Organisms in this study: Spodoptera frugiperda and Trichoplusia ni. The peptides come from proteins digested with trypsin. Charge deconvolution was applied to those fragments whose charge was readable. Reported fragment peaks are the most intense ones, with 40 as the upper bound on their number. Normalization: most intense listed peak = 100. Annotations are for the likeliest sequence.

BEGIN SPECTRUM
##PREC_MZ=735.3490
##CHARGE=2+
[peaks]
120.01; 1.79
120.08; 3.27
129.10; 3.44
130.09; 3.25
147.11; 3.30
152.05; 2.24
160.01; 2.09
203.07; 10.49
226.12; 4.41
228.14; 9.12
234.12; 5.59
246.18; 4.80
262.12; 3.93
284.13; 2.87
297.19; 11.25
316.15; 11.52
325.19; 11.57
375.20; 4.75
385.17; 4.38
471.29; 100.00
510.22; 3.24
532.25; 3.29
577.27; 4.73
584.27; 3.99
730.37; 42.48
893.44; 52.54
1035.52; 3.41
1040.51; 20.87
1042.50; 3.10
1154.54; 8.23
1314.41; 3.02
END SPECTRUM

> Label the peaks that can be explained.
120.08 -> imm F | 129.10 -> y1-H2O | 130.09 -> y1-NH3 | 147.11 -> y1 | 203.07 -> b2 | 226.12 -> int PGA | 228.14 -> int LN | 234.12 -> int NF-CO | 246.18 -> y2 | 262.12 -> int NF | 316.15 -> b3 | 325.19 -> int PGAV | 375.20 -> int LNF | 471.29 -> y5 | 577.27 -> b5 | 730.37 -> y8 | 893.44 -> y9 | 1040.51 -> y10 | 1154.54 -> y11

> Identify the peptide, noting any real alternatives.
SDLNFYGSDPGAVK (confidence 99%)

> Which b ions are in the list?
b2, b3 and b5.